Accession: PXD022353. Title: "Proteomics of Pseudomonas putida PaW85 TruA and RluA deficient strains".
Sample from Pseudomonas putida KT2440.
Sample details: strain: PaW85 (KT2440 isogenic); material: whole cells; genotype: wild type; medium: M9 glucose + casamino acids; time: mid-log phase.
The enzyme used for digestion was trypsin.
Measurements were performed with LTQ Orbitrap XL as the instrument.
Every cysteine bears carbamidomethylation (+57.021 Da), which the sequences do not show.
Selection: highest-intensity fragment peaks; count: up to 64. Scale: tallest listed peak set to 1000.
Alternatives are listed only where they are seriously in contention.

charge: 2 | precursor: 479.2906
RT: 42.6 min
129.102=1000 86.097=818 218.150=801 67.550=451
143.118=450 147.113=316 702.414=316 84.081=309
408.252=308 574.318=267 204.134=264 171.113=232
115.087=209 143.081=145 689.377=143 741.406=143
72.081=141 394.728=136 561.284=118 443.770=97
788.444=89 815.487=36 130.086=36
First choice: AAIKELQGK [very high]
Mods: none; Molecular formula: C42H76N12O13; Error: +1.2 ppm; Matched intensity: 60%; Precursor neutral mass: 956.567 Da; Order taken from the database: E5-Q7
Matched peaks: 84.08 Imm-K-NH3, 86.10 Imm-L/I, 115.09 a2+, 129.10 y1-H2O+, 130.09 y1-NH3+, 143.08 b2+, 147.11 y1+, 204.13 y2+, 408.25 y7++, 443.77 y8++, 574.32 y5+, 702.41 y6+, 815.49 y7+